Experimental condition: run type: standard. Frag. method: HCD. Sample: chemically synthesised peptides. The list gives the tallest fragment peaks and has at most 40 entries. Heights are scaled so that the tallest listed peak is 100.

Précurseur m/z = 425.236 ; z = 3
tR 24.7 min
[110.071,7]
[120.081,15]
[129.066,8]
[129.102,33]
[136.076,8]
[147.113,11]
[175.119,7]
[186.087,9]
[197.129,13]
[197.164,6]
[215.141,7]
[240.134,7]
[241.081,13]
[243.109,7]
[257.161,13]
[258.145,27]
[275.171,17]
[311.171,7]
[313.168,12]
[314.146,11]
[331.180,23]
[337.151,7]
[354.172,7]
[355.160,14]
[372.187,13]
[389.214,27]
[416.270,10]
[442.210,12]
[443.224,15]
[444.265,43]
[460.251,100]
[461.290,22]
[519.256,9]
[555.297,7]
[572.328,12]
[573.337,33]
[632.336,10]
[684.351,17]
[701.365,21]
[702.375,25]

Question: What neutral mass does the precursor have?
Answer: The value is 1272.686 Da, the product of (m/z − 1.00728) and 3.

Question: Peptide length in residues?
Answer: The peptide has 11 residues.

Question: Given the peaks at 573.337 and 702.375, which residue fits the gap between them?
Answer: Here the gap is 129.038, a match for glutamate (E) with its residue mass of 129.043.

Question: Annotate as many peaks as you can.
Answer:
| m/z | ion |
|---|---|
| 147.113 | y1 +K |
| 275.171 | y2 +Q |
| 389.214 | y3 +N |
| 460.251 | y4 +A |
| 573.337 | y5 +I |
| 702.375 | y6 +E |
| 331.180 | b3 +KAM |
| 444.265 | b4 +L |
| 572.328 | b5 +Q |
| 701.365 | b6 +E |
| 129.102 | y1-H2O |
| 257.161 | y2-H2O |
| 258.145 | y2-NH3 |
| 372.187 | y3-NH3 |
| 443.224 | y4-NH3 |
| 313.168 | b3-H2O |
| 555.297 | b5-NH3 |
| 416.270 | a4 |
| 186.087 | int(AN) |
| 243.109 | int(NQ) |
| 314.146 | int(ANQ) |

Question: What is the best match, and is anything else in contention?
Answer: KAMLQEIANQK (very high)

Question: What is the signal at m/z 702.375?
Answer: Ion: y6. m/z: 702.375. Corresponds to the last 6 residues (EIANQK), charge 1+.

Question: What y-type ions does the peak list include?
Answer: y1, y2, y3, y4, y5 and y6.